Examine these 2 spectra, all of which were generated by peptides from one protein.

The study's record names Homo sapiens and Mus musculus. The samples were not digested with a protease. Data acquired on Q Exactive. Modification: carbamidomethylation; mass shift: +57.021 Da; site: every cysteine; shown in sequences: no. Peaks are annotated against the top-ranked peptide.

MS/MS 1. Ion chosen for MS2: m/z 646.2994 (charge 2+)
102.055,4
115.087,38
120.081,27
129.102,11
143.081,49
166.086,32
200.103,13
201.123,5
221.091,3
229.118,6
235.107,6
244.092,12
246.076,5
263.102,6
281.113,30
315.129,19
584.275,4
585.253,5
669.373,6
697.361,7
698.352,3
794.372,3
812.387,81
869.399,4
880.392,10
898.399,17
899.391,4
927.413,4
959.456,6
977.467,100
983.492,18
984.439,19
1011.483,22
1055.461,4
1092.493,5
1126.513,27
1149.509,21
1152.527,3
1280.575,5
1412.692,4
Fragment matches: {"immonium E": 102.055, "a2": 115.087, "immonium F": 120.081, "b2": 143.081, "y1": 166.086, "b3": 200.103, "int(SL)": 201.123, "int(LD)": 229.118, "int(AGD)": 244.092, "y2-H2O": 263.102, "y2": 281.113, "b4": 315.129, "int(PNRES)": 584.275, "int(PNRESL)": 697.361, "b9": 898.399, "b9 13C": 899.391, "y8-H2O": 959.456, "y8": 977.467, "a10": 983.492, "b10": 1011.483, "y9": 1092.493, "b11": 1126.513, "y10": 1149.509}
First choice: AAGDPNRESLDF
Confidence in the match: 0.99

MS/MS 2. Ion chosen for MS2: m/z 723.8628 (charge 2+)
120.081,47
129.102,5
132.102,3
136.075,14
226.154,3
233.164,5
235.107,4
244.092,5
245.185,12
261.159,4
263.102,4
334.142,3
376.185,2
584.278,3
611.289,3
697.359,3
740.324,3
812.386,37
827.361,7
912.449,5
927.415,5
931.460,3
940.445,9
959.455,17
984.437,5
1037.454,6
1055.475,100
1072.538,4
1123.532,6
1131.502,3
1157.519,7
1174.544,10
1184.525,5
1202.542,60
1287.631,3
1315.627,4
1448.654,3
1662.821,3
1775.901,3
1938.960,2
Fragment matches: {"immonium F": 120.081, "y1": 132.102, "int(FL-CO)": 233.164, "int(DF-CO)": 235.107, "b3": 244.092, "y2": 245.185, "int(FL)": 261.159, "int(DF)": 263.102, "int(LDF)": 376.185, "int(PNRES)": 584.278, "b6": 611.289, "int(PNRESL)": 697.359, "b7": 740.324, "b8": 827.361, "a9": 912.449, "b9": 940.445, "b10-H2O": 1037.454, "b10": 1055.475, "a11": 1174.544, "b11-H2O": 1184.525, "b11": 1202.542, "a12": 1287.631, "b12": 1315.627}
First choice: AGDPNRESLDFLL
Confidence in the match: 0.99

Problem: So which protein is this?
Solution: Islet amyloid polypeptide (Iapp, P12968, Mus musculus).

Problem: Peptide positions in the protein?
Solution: AAGDPNRESLDF (79-90), AGDPNRESLDFLL (80-92).

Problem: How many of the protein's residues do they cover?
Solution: 14 of 93 residues covered (15%).